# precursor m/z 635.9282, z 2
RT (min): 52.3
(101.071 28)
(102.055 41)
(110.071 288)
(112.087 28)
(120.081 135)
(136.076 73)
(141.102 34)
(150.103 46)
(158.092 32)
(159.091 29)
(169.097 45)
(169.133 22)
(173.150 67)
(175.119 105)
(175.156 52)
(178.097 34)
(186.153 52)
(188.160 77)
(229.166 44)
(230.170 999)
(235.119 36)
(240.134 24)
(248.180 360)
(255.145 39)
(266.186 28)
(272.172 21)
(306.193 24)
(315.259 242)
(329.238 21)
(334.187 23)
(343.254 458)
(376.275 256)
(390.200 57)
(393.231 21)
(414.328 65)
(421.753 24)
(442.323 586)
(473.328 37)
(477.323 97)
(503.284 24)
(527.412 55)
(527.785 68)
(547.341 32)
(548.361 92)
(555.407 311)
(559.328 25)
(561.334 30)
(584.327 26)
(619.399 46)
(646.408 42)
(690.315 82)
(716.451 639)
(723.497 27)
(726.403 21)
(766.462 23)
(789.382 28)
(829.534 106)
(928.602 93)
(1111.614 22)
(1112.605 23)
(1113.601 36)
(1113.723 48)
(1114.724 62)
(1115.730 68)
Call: [TMT6plex]-IVIPAATK[TMT6plex] (99%)
Precursor mass error: -0.6 ppm | Explained intensity: 63% | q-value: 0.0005 | Protein: Heme oxygenase (HMOX1, I3KNT1) | Residues: 111-118 | Neutral mass: 1269.842 Da
Peak identities: y1 (376.28); y2 (477.32); y3 (548.36); y4 (619.40); y5 (716.45); y6 (829.53); y7 (928.60); b1 (343.25); b2 (442.32); b3 (555.41); b5 (723.50); a1 (315.26); a2 (414.33); a3 (527.41); int. PA-CO (141.10); int. PA (169.10); int. PAA (240.13); cleaved tag (230.17)

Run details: Origin (species): Oreochromis niloticus niloticus. Recorded for this sample: fraction: 10. The proteins had been digested by trypsin. Data were collected with HCD fragmentation on Q Exactive.